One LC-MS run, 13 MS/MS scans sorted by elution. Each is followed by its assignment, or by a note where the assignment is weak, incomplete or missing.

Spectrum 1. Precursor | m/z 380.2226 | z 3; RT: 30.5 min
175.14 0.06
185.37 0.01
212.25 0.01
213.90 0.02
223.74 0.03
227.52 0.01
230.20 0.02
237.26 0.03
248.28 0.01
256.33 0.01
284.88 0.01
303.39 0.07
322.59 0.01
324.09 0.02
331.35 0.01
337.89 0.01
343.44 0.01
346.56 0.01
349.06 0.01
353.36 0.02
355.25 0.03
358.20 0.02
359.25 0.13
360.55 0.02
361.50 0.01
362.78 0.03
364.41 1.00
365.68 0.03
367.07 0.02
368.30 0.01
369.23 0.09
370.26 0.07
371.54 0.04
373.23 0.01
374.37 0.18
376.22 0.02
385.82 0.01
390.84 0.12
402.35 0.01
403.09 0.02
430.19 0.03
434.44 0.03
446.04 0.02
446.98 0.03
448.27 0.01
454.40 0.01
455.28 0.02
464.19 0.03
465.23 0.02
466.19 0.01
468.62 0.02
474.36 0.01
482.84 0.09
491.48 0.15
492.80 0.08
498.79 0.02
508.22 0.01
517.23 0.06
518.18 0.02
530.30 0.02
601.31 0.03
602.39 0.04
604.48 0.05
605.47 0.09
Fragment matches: 175.14 is y1 +R | 369.23 is y3 +PP | 355.25 is y6++ +SPR | 390.84 is y7++ +A | 359.25 is b1 +(tmt)-E | 430.19 is b2 +A | 517.23 is b3 +S | 434.44 is b6++ +PRP | 482.84 is b7++ +P | 374.37 is p-H2O+++ | 518.18 is b3 iso1
Suggested sequence: (tmt)-EASPRPPR
Chance of being right: 60%
Alternative assignments: n/a

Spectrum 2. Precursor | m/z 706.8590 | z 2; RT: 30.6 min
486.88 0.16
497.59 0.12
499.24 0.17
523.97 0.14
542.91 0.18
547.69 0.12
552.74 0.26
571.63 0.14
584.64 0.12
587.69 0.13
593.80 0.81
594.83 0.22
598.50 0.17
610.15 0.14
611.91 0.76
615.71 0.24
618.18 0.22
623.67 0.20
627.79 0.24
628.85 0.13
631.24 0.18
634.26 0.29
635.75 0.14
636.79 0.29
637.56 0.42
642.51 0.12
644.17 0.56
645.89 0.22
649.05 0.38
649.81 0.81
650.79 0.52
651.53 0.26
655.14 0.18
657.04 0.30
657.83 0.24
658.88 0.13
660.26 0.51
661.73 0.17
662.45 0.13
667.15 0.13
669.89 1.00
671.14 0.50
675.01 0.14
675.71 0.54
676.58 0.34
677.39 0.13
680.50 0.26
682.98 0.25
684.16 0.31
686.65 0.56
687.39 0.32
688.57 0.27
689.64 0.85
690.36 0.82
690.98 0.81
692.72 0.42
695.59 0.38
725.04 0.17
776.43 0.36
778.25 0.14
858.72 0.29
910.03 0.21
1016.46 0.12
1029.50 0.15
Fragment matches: none made
Suggested sequence: unidentified

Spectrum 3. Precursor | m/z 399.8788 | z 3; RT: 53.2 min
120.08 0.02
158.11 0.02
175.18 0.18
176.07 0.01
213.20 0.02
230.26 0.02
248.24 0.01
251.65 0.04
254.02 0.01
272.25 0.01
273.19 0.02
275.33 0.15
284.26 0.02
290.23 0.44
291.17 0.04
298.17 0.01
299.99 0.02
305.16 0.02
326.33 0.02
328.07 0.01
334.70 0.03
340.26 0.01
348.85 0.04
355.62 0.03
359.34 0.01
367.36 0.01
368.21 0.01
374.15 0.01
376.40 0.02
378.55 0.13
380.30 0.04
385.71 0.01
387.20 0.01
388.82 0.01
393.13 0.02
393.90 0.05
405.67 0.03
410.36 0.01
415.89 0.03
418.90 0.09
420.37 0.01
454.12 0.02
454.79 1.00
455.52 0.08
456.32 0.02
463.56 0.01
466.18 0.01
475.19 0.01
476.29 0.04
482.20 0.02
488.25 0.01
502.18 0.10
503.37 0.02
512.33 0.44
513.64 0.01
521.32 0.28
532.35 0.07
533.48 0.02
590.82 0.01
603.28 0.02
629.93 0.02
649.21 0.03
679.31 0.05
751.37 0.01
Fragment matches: 175.18 is y1 +R | 290.23 is y2 +D | 502.18 is y4 +PD | 251.65 is y4++ | 649.21 is y5 +F | 275.33 is b2++ +(tmt)-YR | 348.85 is b3++ +F | 454.79 is b5++ +PD | 512.33 is b6++ +D | 273.19 is y2-NH3 | 532.35 is b2-NH3 | 521.32 is a2 | 120.08 is imm F | 503.37 is y4 iso1 | 533.48 is b2-NH3 iso1
Suggested sequence: (tmt)-YRFPDDR
Chance of being right: 95%
Alternative assignments: n/a

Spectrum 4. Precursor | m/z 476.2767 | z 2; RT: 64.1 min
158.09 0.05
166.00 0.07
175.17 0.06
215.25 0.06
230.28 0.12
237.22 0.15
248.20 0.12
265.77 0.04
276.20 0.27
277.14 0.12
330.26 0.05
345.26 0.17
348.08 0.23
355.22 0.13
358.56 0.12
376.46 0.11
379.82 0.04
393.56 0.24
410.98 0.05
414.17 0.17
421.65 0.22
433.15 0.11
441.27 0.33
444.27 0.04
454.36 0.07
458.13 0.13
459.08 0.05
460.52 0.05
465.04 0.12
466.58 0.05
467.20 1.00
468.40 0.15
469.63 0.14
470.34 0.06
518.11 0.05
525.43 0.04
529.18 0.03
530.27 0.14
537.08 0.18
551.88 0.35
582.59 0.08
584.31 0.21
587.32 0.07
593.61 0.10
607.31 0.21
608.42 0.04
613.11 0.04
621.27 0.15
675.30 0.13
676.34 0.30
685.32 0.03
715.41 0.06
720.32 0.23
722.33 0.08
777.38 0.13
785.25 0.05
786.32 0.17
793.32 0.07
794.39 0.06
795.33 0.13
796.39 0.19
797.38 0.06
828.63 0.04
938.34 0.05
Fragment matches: none made
Suggested sequence: none found

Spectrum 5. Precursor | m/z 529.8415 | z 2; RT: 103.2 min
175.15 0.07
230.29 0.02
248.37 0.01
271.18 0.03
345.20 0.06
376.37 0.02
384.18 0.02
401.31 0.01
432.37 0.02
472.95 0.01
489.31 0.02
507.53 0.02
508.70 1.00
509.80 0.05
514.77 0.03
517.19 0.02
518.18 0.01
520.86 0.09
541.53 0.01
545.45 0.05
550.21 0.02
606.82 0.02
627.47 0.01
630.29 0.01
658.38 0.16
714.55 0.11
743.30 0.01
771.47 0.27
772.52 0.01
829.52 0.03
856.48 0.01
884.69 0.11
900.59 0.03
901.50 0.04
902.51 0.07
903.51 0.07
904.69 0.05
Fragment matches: 175.15 is y1 +R | 401.31 is y3 +LI | 714.55 is y6 +SLL | 345.20 is b1 +(tmt)-D | 545.45 is b3 +SL | 658.38 is b4 +L | 771.47 is b5 +L | 884.69 is b6 +I | 271.18 is y2-NH3 | 384.18 is y3-NH3 | 520.86 is p-H2O++ | 772.52 is b5 iso1
Suggested sequence: (tmt)-DSLLLIR
Chance of being right: 95%
Alternative assignments: n/a

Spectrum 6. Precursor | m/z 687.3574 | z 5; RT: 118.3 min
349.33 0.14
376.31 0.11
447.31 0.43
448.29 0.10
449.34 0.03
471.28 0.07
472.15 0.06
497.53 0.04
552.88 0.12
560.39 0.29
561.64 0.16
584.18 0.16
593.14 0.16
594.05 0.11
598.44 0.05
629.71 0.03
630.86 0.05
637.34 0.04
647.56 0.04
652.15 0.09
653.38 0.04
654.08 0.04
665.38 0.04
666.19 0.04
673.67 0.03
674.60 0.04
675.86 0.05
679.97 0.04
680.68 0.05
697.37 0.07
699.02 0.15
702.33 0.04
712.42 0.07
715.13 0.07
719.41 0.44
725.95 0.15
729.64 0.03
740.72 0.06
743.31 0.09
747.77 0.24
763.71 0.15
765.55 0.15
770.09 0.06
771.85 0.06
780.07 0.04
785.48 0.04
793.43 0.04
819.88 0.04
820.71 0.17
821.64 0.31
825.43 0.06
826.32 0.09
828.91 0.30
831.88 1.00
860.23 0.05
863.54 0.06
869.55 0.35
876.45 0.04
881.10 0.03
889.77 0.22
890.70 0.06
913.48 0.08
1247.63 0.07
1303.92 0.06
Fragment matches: 376.31 is y1 +K(tmt) | 447.31 is y2 +A | 560.39 is y3 +L | 697.37 is y4 +H | 349.33 is y4++ | 665.38 is y10++ | 780.07 is y12++ +TQ | 828.91 is y13++ +P | 552.88 is y13+++ | 497.53 is b7++ | 561.64 is b8++ +Q | 699.02 is b10++ +C(cam)D | 725.95 is b17+++ | 831.88 is b20+++ +MAD | 869.55 is b21+++ +L | 763.71 is b11++ or b18-H2O+++ | 889.77 is b13++ or y21+++ | 448.29 is y2 iso1
Suggested sequence: (tmt)-RPALVNLQC(cam)DEDHPTQAMADLMHLAK(tmt)
Chance of being right: 99%
Alternative assignments: n/a

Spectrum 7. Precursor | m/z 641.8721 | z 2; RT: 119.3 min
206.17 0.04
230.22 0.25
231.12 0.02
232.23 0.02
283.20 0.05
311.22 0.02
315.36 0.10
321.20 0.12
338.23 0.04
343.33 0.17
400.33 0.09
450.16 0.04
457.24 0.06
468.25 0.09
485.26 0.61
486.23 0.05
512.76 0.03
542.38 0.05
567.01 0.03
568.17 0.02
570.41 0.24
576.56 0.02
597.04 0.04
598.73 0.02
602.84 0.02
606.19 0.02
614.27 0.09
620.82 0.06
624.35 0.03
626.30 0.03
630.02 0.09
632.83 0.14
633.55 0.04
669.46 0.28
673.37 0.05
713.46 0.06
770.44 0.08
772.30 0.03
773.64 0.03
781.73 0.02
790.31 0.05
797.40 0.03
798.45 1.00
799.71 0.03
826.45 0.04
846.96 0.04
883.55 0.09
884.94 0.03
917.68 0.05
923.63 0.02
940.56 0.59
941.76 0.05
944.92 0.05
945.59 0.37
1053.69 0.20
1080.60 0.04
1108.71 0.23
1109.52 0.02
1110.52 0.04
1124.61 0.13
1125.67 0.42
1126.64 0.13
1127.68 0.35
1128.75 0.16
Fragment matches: 338.23 is y2 +YR | 826.45 is y6 | 883.55 is y7 +G | 940.56 is y8 +G | 343.33 is b1 +(tmt)-I | 400.33 is b2 +G | 457.24 is b3 +G | 945.59 is b7 | 1108.71 is b8 +Y | 321.20 is y2-NH3 | 315.36 is a1 | 917.68 is a7 | 632.83 is p-H2O++ | 1109.52 is b8 iso1
Suggested sequence: (tmt)-IGGFDLIYR
Chance of being right: 55%
Alternative assignments: n/a

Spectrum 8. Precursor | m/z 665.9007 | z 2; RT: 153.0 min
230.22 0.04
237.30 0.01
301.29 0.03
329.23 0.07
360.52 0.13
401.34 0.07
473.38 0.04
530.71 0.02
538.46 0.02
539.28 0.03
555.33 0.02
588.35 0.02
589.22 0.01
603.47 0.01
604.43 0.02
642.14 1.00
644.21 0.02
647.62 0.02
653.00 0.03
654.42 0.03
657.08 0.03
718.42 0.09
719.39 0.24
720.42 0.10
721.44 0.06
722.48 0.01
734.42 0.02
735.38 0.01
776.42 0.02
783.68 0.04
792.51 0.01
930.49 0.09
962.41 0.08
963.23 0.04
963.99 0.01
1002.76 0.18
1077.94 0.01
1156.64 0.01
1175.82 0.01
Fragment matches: 401.34 is y3 +LLR | 1002.76 is y8 | 329.23 is b1 +(tmt)-V | 555.33 is b3 +PE | 930.49 is b6 +IFD | 1156.64 is b8 +LL | 301.29 is a1 | 657.08 is p-H2O++
Suggested sequence: (tmt)-VPEIFDLLR
Chance of being right: 50%
Alternative assignments: n/a

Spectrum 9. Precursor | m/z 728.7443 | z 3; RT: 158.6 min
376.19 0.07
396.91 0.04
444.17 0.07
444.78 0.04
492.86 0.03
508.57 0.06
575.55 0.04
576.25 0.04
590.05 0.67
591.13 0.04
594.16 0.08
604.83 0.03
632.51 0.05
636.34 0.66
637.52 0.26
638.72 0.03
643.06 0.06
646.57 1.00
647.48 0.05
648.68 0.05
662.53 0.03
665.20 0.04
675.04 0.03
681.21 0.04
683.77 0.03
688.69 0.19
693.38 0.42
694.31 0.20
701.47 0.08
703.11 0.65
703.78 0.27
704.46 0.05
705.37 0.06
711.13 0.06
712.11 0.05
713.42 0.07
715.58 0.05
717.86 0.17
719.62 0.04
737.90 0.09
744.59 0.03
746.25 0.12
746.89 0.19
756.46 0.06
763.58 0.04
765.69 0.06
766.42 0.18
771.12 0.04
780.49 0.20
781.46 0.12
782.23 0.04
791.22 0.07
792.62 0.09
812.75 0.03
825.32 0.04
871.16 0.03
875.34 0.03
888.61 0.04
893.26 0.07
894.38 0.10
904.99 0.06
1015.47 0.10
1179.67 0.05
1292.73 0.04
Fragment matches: 376.19 is y1 +K(tmt) | 636.34 is y3 +PY | 693.38 is y4 +G | 780.49 is y5 +S | 756.46 is b5 | 1015.47 is b7 +MQ | 590.05 is b8++ +Y | 646.57 is b9++ +L | 703.11 is b10++ +L | 746.89 is b11++ +S | 904.99 is b14++ +GPY | 737.90 is b11-H2O++ or b11-NH3++ | 637.52 is y3 iso1 | 694.31 is y4 iso1 | 781.46 is y5 iso1
Suggested sequence: (tmt)-GNLEIMQYLLSGPYK(tmt)
Chance of being right: 98%
Alternative assignments: n/a

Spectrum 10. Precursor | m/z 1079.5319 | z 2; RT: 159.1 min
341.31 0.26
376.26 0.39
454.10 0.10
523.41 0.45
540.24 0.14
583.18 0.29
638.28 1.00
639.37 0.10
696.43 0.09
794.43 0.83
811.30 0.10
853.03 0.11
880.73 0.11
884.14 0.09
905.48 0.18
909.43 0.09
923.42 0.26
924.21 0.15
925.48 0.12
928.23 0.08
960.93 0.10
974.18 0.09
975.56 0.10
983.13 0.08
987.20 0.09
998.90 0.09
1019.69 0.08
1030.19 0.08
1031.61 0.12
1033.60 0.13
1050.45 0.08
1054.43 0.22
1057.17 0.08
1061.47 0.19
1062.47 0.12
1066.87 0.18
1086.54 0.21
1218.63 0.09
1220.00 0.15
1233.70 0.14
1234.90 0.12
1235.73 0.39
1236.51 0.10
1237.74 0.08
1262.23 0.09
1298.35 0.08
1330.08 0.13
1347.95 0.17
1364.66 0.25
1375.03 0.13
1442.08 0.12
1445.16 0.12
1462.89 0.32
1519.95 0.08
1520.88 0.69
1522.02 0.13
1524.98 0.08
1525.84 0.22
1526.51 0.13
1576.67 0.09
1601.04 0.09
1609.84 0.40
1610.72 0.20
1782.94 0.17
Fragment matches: none made
Suggested sequence: none found

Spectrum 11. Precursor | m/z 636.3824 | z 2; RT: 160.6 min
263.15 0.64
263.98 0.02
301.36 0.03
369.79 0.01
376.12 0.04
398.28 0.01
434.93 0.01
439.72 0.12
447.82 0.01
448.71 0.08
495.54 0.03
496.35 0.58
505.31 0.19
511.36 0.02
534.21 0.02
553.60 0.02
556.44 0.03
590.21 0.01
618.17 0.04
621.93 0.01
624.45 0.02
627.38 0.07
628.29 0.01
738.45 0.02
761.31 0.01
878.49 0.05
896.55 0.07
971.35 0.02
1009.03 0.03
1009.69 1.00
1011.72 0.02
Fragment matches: none made
Suggested sequence: not identified

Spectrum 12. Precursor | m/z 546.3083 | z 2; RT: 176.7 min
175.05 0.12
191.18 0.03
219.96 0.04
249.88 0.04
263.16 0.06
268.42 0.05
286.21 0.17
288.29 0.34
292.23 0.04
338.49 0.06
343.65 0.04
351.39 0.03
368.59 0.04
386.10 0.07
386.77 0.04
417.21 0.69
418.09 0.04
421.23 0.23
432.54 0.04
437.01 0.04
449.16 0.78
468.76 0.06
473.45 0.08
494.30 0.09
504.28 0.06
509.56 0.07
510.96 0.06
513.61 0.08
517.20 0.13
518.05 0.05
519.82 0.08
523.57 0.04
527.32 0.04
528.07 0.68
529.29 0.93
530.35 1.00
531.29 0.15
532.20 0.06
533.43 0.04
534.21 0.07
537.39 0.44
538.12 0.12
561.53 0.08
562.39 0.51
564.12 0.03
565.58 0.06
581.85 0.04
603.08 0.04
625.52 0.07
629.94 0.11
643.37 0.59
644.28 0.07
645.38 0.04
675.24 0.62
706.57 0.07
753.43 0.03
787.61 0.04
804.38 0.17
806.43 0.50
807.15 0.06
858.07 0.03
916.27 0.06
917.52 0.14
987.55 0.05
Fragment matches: 175.05 is y1 +R | 288.29 is y2 +L | 417.21 is y3 +E | 531.29 is y4 +N | 675.24 is b4 | 804.38 is b5 +E | 917.52 is b6 +L | 537.39 is p-H2O++ | 538.12 is p-NH3++ | 418.09 is y3 iso1 | 532.20 is y4 iso1
Suggested sequence: (tmt)-LMSNELR
Chance of being right: 40%
Alternative assignments: n/a

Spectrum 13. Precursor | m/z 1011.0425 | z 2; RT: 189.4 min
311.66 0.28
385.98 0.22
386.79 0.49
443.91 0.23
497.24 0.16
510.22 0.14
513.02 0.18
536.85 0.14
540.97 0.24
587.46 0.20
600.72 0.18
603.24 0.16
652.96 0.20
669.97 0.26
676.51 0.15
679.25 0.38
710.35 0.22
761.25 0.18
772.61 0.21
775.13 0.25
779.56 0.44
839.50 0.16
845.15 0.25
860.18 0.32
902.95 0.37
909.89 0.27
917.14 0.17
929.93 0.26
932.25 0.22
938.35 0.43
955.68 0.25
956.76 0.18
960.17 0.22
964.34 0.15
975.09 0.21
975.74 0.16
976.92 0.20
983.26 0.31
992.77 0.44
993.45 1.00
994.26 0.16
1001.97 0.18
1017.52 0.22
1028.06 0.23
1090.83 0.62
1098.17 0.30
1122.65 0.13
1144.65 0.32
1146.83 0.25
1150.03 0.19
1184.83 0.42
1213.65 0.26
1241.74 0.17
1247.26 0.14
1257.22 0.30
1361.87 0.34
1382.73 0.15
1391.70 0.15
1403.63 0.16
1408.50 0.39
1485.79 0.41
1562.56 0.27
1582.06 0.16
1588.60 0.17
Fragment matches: none made
Suggested sequence: unidentified

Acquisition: organism=Paratrimastix pyriformis. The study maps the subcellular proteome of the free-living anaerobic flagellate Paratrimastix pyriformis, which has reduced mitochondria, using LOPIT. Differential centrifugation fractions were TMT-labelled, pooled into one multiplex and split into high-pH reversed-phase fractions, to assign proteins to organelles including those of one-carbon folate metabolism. Sample details: material: cells; tmt channels: differential centrifugation subcellular fractions (LOPIT). Enzymatic digestion was performed using trypsin. Spectra from Orbitrap Fusion, fragmentation method CID. Low-resolution MS/MS; allow 0.5 m/z on fragment masses.